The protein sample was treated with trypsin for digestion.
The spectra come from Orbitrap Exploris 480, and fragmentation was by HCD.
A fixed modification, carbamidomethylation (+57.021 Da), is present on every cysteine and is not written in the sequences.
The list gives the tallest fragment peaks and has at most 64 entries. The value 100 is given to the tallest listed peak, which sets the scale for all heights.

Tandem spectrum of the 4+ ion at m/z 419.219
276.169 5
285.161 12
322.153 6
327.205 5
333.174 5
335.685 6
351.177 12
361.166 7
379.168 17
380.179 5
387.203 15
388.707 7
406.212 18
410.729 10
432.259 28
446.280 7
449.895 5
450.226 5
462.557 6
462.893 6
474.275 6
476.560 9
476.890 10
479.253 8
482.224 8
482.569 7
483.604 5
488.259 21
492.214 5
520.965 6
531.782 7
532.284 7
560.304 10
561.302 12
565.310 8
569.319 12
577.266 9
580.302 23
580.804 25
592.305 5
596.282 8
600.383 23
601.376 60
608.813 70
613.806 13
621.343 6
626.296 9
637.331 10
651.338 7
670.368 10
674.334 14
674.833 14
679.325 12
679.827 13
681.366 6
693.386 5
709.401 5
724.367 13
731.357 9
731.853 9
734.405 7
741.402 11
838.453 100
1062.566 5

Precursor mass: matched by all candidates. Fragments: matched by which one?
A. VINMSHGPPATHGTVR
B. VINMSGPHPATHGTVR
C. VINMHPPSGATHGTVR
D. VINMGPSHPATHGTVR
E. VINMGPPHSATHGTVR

D, which is VINMGPSHPATHGTVR.

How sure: 99%
Marked peaks: 432.259 y4; 569.319 y5 +H; 285.161 y5++; 670.368 y6 +T; 335.685 y6++; 741.402 y7 +A; 838.453 y8 +P; 488.259 y9++ +H; 531.782 y10++ +S; 580.302 y11++ +P; 387.203 y11+++; 608.813 y12++ +G; 406.212 y12+++; 674.334 y13++ +M; 449.895 y13+++; 731.357 y14++ +N; 327.205 b3 +VIN; 724.367 y7-NH3; 410.729 y8-H2O++; 479.253 y9-H2O++; 322.153 int. PSH; 450.226 y13+++ isotope; 532.284 y10++ isotope; 580.804 y11++ isotope; 674.833 y13++ isotope; 731.853 y14++ isotope